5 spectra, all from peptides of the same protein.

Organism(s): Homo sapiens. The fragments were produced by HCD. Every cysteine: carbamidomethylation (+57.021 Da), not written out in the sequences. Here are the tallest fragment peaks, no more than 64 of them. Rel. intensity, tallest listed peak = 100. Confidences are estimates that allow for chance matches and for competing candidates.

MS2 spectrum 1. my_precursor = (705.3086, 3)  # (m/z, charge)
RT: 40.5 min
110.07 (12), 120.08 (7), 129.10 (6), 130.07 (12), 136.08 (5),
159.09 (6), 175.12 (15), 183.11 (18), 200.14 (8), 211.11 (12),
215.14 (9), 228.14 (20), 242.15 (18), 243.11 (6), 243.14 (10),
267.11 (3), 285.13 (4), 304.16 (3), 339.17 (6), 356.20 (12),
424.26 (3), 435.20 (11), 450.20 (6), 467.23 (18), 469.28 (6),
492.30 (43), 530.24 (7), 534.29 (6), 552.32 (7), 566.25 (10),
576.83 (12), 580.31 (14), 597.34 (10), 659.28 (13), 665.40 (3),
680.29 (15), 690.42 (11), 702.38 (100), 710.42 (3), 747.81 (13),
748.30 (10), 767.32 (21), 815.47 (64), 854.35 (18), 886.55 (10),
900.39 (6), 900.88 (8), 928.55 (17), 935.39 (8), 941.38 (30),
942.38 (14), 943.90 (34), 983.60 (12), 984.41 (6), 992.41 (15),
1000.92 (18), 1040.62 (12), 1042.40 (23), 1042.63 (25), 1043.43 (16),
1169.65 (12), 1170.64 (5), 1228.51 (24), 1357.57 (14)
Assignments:
* 110.07 = immonium H
* 120.08 = immonium F
* 159.09 = immonium W
* 175.12 = y1
* 200.14 = a2
* 211.11 = b2-NH3
* 228.14 = b2
* 304.16 = y2
* 435.20 = y3
* 566.25 = y4
* 680.29 = y5
* 747.81 = y12 2+
* 767.32 = y6
* 854.35 = y7
* 935.39 = y16-NH3 2+
* 941.38 = y8
* 943.90 = y16 2+
* 992.41 = y17-NH3 2+
* 1000.92 = y17 2+
* 1228.51 = y10
Sequences that fit: {"LNSGTFHEWTSSSNMMER": "very strong, 99%"}

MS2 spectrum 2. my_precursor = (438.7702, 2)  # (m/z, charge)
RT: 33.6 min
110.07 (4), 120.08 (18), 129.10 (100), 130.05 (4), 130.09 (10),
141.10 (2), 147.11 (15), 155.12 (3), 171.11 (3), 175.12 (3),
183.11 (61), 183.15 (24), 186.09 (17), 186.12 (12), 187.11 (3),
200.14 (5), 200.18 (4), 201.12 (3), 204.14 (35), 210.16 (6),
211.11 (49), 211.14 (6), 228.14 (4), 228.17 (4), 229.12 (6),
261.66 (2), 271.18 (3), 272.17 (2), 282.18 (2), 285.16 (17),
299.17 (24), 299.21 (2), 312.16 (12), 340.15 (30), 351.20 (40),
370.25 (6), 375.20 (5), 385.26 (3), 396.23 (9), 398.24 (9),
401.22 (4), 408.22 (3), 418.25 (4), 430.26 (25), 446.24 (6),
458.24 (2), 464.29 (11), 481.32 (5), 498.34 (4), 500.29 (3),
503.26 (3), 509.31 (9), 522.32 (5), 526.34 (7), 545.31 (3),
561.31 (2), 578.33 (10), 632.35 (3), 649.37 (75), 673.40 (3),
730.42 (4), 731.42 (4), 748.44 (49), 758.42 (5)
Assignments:
* 120.08 = immonium F
* 129.10 = y1-H2O
* 130.09 = y1-NH3
* 147.11 = y1
* 171.11 = int. VA
* 186.09 = int. AN
* 186.12 = y2-H2O
* 187.11 = y2-NH3
* 200.14 = int. NL-CO
* 200.18 = a2
* 204.14 = y2
* 210.16 = b2-H2O
* 228.14 = int. NL
* 228.17 = b2
* 282.18 = b3-NH3
* 285.16 = int. VAN
* 299.17 = int. ANL
* 299.21 = b3
* 351.20 = y3
* 375.20 = int. NLF
* 396.23 = b4-NH3
* 398.24 = int. VANL
* 430.26 = precursor-NH3 2+
* 446.24 = int. ANLF
* 464.29 = y4
* 498.34 = a5
* 509.31 = b5-NH3
* 526.34 = b5
* 561.31 = y5-NH3
* 578.33 = y5
* 632.35 = y6-NH3
* 649.37 = y6
* 673.40 = b6
* 730.42 = b7
* 748.44 = y7
Sequences that fit: {"KVANLFGK": "very strong, 99%"}

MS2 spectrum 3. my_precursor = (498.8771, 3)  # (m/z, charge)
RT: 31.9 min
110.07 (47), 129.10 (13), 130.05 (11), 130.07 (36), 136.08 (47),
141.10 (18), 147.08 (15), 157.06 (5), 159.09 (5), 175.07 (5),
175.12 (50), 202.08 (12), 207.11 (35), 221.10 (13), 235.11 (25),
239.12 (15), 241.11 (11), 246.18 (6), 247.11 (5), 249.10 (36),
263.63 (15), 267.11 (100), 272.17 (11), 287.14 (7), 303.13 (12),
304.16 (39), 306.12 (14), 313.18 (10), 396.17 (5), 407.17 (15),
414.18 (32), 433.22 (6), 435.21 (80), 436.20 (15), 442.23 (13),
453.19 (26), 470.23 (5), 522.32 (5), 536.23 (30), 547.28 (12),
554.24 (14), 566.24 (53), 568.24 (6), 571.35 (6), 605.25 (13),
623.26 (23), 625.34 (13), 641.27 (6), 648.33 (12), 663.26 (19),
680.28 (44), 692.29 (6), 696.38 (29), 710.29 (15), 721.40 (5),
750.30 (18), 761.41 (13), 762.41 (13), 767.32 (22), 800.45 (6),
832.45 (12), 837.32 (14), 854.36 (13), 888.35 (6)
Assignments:
* 110.07 = immonium H
* 147.08 = int. SS-CO
* 157.06 = int. SS-H2O
* 159.09 = immonium W
* 175.07 = int. SS
* 175.12 = y1
* 202.08 = int. SN
* 239.12 = a2
* 249.10 = b2-H2O
* 267.11 = b2
* 287.14 = y2-NH3
* 304.16 = y2
* 435.21 = y3
* 453.19 = b3
* 536.23 = b4-H2O
* 554.24 = b4
* 566.24 = y4
* 623.26 = b5-H2O
* 641.27 = b5
* 663.26 = y5-NH3
* 680.28 = y5
* 710.29 = b6-H2O
* 750.30 = y6-NH3
* 767.32 = y6
* 837.32 = y7-NH3
* 854.36 = y7
Sequences that fit: {"HEWTSSSNMMER": "very strong, 99%"}

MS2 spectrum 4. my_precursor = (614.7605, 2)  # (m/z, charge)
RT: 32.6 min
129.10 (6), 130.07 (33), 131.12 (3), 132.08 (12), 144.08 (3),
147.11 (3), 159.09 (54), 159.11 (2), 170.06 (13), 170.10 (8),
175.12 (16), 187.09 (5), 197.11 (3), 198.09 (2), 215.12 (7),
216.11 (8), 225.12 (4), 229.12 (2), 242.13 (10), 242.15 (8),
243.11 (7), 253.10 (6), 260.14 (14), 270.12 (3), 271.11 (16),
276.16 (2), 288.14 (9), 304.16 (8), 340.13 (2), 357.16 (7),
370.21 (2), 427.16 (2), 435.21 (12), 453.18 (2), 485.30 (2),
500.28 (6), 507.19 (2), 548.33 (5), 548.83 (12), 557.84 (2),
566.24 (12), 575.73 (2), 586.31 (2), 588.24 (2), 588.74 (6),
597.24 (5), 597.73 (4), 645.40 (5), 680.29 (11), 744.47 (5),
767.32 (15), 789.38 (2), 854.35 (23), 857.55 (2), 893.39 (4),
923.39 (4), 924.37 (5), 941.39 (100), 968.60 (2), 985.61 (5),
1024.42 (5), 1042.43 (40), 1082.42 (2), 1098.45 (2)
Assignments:
* 159.09 = immonium W
* 175.12 = y1
* 260.14 = a2
* 270.12 = b2-H2O
* 288.14 = b2
* 304.16 = y2
* 357.16 = b3-H2O
* 435.21 = y3
* 566.24 = y4
* 680.29 = y5
* 767.32 = y6
* 854.35 = y7
* 924.37 = y8-NH3
* 941.39 = y8
* 1024.42 = y9-H2O
* 1042.43 = y9
Sequences that fit: {"WTSSSNMMER": "very strong, 99%"}

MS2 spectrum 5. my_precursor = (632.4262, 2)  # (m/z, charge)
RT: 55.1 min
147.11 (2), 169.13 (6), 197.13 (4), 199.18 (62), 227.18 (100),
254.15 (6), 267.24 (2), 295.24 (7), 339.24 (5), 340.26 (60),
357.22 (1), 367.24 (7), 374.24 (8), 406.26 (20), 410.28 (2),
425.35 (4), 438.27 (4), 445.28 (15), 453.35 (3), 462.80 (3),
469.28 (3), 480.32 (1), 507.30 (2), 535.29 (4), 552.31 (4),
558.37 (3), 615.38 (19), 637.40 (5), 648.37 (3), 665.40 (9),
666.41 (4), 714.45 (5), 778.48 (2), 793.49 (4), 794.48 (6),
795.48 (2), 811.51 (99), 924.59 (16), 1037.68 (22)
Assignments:
* 147.11 = y1
* 169.13 = int. PV-CO
* 197.13 = int. PV
* 199.18 = a2
* 227.18 = b2
* 254.15 = int. PVG
* 340.26 = b3
* 357.22 = y3-NH3
* 367.24 = int. LPVG
* 374.24 = y3
* 406.26 = y8 2+
* 425.35 = a4
* 438.27 = int. PVGIA
* 445.28 = y4
* 453.35 = b4
* 462.80 = y9 2+
* 552.31 = int. PVGIAN
* 558.37 = y5
* 615.38 = y6
* 714.45 = y7
* 794.48 = y8-NH3
* 811.51 = y8
* 924.59 = y9
* 1037.68 = y10
Sequences that fit: {"IILLPVGIANLK": "very strong, 99%"}

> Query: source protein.
Serpin B11 (SERPINB11, Q96P15).

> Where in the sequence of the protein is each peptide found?
KVANLFGK (160-167), IILLPVGIANLK (246-257), LNSGTFHEWTSSSNMMER (263-280), HEWTSSSNMMER (269-280), WTSSSNMMER (271-280).

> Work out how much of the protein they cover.
covered=38; length=392 residues; coverage=10%